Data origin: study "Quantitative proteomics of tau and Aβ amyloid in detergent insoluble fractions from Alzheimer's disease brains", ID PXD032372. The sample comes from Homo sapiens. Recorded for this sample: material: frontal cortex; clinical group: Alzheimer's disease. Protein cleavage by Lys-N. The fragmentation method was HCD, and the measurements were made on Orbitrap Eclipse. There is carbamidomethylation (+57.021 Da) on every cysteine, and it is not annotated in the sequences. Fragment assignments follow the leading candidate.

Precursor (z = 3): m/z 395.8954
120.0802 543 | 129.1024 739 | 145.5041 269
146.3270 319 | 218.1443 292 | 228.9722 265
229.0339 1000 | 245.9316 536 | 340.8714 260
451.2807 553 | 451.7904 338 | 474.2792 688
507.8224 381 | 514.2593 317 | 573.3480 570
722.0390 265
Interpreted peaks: y3 at 474.2792; y4 at 573.3480; b4 at 514.2593; b2-H2O 2+ at 120.0802
Assignment: KQQEVVLWR (strong)
Formula: C54H88N16O14; Calculated mass: 1184.6666 Da; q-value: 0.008; Species: Homo sapiens; Order taken from the database: K1-E4, L7-R9